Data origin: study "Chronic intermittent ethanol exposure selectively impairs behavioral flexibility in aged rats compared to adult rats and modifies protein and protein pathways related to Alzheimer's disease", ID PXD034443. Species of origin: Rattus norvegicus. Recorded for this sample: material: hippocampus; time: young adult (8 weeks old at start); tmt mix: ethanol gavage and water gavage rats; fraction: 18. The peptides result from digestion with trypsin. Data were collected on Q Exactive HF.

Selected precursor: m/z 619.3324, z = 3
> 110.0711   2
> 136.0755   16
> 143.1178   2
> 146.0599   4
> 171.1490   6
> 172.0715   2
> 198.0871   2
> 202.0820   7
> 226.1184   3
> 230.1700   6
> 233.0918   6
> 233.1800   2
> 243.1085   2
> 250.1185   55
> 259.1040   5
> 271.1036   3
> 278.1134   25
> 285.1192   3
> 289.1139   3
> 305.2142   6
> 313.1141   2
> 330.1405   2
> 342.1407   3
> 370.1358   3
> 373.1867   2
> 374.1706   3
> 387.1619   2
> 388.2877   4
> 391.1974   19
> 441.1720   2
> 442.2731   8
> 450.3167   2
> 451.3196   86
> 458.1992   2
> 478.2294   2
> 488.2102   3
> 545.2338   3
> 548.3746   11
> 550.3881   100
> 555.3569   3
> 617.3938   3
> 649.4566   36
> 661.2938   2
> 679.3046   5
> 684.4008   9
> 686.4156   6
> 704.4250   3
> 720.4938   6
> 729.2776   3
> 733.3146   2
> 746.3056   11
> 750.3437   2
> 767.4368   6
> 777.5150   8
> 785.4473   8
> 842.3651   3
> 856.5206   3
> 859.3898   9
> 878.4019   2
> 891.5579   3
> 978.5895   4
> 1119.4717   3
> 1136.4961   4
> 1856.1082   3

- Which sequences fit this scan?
  * NYISNSAQSNGAVVK[TMTpro] [high, 99%]

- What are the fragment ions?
  immonium Y 136.0755, internal NG 172.0715, internal SN 202.0820, internal NGA 243.1085, a2 250.1185, internal SNG 259.1040, internal SNS-H2O 271.1036, b2 278.1134, internal SNS 289.1139, cleaved tag 305.2142, internal QSN 330.1405, b3-H2O 373.1867, b3-NH3 374.1706, internal QSNG 387.1619, b3 391.1974, y1 451.3196, b4 478.2294, y2 550.3881, y3 649.4566, b6-H2O 661.2938, b6 679.3046, y4 720.4938, b7-NH3 733.3146, b7 750.3437, y5 777.5150, b8 878.4019, y6 891.5579, y7 978.5895, b11-NH3 1119.4717, b11 1136.4961